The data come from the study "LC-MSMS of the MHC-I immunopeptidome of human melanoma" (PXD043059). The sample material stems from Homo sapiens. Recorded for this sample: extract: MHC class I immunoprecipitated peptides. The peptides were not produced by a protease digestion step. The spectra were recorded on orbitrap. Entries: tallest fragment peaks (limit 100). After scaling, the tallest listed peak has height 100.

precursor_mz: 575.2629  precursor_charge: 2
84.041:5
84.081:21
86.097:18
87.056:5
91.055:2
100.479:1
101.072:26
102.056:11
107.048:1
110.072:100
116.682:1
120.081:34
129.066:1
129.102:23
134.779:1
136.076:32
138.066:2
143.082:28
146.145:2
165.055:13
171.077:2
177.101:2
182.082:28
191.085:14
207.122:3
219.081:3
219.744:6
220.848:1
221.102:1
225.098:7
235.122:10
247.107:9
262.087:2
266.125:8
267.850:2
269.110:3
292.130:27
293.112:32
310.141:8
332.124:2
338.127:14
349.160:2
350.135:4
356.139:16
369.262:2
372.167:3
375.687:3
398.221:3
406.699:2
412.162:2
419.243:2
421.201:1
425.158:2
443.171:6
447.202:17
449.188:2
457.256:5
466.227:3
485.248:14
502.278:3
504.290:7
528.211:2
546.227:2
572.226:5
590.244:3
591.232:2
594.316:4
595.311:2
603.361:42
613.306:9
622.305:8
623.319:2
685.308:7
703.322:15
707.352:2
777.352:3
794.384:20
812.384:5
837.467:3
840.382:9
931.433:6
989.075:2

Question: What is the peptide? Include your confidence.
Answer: SMHSFLHQY (0.99)

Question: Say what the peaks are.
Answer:
86.10 imm L/I
101.07 imm Q
110.07 imm H
120.08 imm F
136.08 imm Y
182.08 y1
191.09 a2
219.08 b2
225.10 int. HS
266.13 int. HQ
292.13 y2-H2O
293.11 y2-NH3
310.14 y2
338.13 b3-H2O
356.14 b3
372.17 int. HSF
398.22 int. FLH
425.16 b4-H2O
443.17 b4
447.20 y3
466.23 y7²⁺
485.25 int. HSFL
572.23 b5-H2O
590.24 b5
685.31 b6-H2O
703.32 b6
707.35 y5
777.35 y6-NH3
794.38 y6
812.38 a7
840.38 b7
931.43 y7

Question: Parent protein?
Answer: Cyclin-dependent kinase 17 (CDK17, Q00537), residues 53 to 61.

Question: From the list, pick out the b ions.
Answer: b2, b3, b4, b5, b6 and b7.

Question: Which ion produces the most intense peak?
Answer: m/z 110.072, ion imm H, the immonium ion of histidine.